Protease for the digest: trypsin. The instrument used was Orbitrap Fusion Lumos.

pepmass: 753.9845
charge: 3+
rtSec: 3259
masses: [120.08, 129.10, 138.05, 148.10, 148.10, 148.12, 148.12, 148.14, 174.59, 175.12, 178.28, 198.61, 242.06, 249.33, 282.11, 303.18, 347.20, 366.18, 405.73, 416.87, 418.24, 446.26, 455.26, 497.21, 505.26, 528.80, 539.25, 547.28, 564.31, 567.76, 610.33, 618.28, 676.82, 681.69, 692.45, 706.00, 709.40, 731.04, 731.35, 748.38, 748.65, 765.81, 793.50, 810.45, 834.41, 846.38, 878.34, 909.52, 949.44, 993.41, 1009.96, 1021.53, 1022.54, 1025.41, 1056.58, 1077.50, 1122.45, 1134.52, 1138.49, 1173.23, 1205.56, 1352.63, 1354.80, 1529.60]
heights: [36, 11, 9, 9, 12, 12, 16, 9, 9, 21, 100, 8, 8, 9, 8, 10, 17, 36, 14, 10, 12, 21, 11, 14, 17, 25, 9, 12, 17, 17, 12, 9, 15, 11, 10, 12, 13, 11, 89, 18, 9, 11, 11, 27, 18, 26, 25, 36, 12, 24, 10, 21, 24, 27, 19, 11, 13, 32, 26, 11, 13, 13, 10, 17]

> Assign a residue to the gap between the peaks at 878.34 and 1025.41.
Taking the difference yields 147.07, in agreement with phenylalanine (F), residue mass 147.07.

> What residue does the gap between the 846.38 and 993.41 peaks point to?
gap=147.03; residue=methionine (M) with oxidation; residue mass=147.04

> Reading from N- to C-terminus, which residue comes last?
Arginine, R.

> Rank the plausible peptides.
{"KMDENMEFLEM[Oxidation]DPEMAQR": "99%"}

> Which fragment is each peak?
Imm-F at 120.08, y1 at 175.12, y2 at 303.18, y6 2+ at 366.18, y8 2+ at 497.21, y4 at 505.26, y10 2+ at 618.28, y6 at 731.35, y7 at 846.38, b7 at 878.34, y8 at 993.41, b8 at 1025.41, y9 at 1122.45, b9 at 1138.49, b12 at 1529.60